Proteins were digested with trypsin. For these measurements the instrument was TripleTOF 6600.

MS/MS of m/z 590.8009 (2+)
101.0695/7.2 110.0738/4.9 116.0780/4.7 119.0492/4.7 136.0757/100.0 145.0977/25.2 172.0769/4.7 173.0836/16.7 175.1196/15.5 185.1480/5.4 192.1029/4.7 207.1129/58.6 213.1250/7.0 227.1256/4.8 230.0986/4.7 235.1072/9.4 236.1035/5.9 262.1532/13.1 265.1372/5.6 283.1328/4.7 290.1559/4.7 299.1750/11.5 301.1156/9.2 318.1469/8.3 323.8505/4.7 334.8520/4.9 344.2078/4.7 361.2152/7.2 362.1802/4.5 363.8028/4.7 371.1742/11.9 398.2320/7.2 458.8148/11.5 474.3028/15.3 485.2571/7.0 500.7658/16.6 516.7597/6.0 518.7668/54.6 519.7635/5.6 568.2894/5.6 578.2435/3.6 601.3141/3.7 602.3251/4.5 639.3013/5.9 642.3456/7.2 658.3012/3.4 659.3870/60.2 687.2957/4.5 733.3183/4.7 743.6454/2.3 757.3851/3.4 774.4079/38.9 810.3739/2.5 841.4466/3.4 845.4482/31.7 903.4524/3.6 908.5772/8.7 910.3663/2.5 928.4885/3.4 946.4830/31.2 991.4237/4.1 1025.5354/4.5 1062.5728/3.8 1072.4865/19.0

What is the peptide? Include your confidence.
AYTADGQLVSR
Match confidence: 99%

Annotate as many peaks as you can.
101.07 = immonium Q, 136.08 = immonium Y, 175.12 = y1, 207.11 = a2, 235.11 = b2, 262.15 = y2, 301.12 = internal-DGQ, 318.15 = b3-H2O, 361.22 = y3, 474.30 = y4, 642.35 = y6-NH3, 659.39 = y6, 757.39 = y7-NH3, 774.41 = y7, 845.45 = y8, 928.49 = y9-H2O, 946.48 = y9

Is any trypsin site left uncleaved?
No missed sites.

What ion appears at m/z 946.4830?
The peak at m/z 946.4830 belongs to y9, i.e. the last 9 residues (TADGQLVSR), charge 1+.

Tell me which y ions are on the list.
y1, y2, y3, y4, y6, y7, y8 and y9.

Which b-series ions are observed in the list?
b2.